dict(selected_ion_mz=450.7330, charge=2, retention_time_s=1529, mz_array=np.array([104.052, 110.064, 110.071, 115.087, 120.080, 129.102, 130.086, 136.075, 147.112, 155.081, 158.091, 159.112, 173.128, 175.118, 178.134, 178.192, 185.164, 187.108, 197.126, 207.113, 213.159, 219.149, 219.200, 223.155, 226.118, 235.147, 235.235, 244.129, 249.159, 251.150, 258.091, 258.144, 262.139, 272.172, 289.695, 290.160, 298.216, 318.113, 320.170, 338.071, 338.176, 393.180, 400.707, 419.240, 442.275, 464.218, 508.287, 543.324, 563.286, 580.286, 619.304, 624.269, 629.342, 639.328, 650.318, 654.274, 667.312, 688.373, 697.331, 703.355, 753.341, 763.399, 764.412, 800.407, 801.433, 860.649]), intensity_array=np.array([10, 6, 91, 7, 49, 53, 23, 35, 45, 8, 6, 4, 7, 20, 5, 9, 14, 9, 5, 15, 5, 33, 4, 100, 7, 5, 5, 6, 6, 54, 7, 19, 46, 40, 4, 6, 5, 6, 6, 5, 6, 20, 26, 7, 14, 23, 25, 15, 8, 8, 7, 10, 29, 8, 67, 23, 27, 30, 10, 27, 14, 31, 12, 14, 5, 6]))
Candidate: HISVAMDK [confident, 99%]
Molecular formula: C38H65N11O12S; Monoisotopic mass: 899.4535 Da; Mass error: -2.3 ppm; Intensity explained: 52%; Bonds covered: 7 of 7; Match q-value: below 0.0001; From protein: Beta-1,4-galactosyltransferase 1 (B4GALT1, P15291); Location: 268-275; Organism: Homo sapiens; Neutral mass: 899.451 Da; Stretches of unproven order: none
Annotated peaks:
223.155	a2
110.071	H immonium
650.318	y6
251.150	b2
129.102	y1-H2O
262.139	y2
147.112	y1
763.399	y7
508.287	b5
130.086	y1-NH3
464.218	y4
393.180	y3
258.144	int SVA
104.052	M immonium
187.108	int SV
639.328	b6
563.286	y5
419.240	b4-H2O
244.129	y2-H2O
320.170	b6++
318.113	int AMD
159.112	int SV-CO

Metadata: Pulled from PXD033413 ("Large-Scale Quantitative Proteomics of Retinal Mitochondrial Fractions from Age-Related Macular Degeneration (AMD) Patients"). Sample source (organism): Homo sapiens. Conditions of this sample: material: retinal pigment epithelium, organelle-enriched fraction; clinical group: no AMD (Minnesota Grading System stage 1). The proteins underwent trypsin digestion. Run on Orbitrap Fusion Lumos.